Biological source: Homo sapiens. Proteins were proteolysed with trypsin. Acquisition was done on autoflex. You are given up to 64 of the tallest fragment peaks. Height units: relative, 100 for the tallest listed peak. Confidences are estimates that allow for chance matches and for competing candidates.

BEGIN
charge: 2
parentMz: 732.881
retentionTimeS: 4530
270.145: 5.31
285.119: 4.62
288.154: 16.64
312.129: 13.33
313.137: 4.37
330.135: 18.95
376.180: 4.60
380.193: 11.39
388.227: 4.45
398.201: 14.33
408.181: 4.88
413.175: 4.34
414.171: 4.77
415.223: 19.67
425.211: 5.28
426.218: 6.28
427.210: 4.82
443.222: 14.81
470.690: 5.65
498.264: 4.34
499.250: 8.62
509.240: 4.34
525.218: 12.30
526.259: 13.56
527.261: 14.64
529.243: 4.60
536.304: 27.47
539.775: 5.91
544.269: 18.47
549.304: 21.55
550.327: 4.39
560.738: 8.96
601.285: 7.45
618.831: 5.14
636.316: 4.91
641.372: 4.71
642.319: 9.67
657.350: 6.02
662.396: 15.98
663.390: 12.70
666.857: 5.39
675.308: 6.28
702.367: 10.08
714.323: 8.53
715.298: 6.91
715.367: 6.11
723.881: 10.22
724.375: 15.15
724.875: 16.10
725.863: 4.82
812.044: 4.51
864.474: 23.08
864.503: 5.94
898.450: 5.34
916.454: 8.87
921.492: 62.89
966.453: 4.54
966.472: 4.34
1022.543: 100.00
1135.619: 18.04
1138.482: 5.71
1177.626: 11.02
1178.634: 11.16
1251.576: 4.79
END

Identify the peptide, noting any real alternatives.
GGNTLTGMALNFIR (almost certain, 99%)

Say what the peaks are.
1022.543 → y9
921.492 → y8
864.474 → y7
549.304 → y4
330.135 → b4
544.269 → b6
1135.619 → y10
724.875 → precursor-NH3++ isotope
662.396 → y5
724.375 → precursor-NH3++
443.222 → b5
526.259 → b6-H2O
312.129 → b4-H2O
723.881 → precursor-H2O++
916.454 → b10
714.323 → b8-H2O
601.285 → b7
715.298 → b8-NH3
666.857 → y12-H2O++
898.450 → b10-H2O
425.211 → b5-H2O
618.831 → y11++

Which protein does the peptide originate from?
Collagen alpha-1(XII) chain (COL12A1, Q99715), residues 1273 to 1286.

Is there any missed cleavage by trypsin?
The peptide contains none.

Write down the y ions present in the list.
y4, y5, y7, y8, y9, y10 and y11.